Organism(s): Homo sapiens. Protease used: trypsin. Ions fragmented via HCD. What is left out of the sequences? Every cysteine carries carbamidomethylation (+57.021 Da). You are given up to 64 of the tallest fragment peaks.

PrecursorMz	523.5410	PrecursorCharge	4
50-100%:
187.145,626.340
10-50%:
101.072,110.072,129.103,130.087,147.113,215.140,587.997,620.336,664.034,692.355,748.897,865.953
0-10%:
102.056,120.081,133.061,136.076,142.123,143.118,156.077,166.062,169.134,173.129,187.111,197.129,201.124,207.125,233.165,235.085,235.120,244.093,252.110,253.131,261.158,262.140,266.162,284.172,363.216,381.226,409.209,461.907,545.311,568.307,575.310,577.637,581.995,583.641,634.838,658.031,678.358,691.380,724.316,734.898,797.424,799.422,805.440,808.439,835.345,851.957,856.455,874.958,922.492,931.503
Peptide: TLDQIRTIERNQEIPHK (confident)
Modified residues: none
Elemental formula: C89H151N29O29
Calculated mass: 2090.1232 Da
Matched intensity: 59%
From protein: Serine/threonine-protein phosphatase 6 catalytic subunit (PPP6C, O00743)
Protein's organism: Homo sapiens
Annotation: immonium Q 101.07, immonium E 102.06, immonium H 110.07, y1-H2O 129.10, y1-NH3 130.09, y1 147.11, a2 187.15, b2-H2O 197.13, PH-CO internal 207.13, b2 215.14, PH internal 235.12, DQ internal 244.09, y2-H2O 266.16, y2 284.17, y3-H2O 363.22, y3 381.23, y13+++ 545.31, y14+++ 588.00, y15+++ 626.34, y16+++ 664.03, b12++ 734.90, b13++ 799.42